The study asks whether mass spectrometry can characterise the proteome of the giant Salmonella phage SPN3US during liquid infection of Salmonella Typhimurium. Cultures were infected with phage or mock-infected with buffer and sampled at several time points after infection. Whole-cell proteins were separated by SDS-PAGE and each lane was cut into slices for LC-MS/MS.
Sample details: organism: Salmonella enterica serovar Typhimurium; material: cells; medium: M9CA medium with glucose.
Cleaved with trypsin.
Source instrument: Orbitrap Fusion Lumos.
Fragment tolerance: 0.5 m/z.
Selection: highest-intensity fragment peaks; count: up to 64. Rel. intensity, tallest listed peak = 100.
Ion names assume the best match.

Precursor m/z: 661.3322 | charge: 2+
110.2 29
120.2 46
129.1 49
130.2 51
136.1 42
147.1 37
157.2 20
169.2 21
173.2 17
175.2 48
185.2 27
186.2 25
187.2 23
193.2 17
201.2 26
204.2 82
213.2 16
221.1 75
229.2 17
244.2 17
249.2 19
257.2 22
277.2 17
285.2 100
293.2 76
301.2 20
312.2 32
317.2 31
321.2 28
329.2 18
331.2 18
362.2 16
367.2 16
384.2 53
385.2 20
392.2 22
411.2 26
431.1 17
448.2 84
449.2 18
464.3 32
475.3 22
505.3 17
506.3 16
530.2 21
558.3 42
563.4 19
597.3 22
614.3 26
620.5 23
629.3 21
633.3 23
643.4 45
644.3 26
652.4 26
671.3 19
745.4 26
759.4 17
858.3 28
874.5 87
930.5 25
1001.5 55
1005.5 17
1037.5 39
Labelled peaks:
imm H: 110.2
imm F: 120.2
y1-H2O: 129.1
imm Y: 136.1
y1: 147.1
y2: 204.2
a2: 257.2
b2: 285.2
y3: 317.2
b3: 448.2
b3 M+1: 449.2
y4: 464.3
y5: 563.4
precursor-H2O++: 652.4
b6: 759.4
b7: 858.3
y8: 874.5
b8: 1005.5
y9: 1037.5
First choice: M(ox)HYPVDVFIGK
How sure: confident
Mods: oxidation on M1
Formula: C62H92N14O16S
Calculated monoisotopic mass: 1320.6536 Da
Matched intensity: 40%
Bonds covered: 7 of 10
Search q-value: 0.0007
Measured neutral mass: 1320.650 Da
Residues whose order the peaks leave open: M1-H2, P4-D6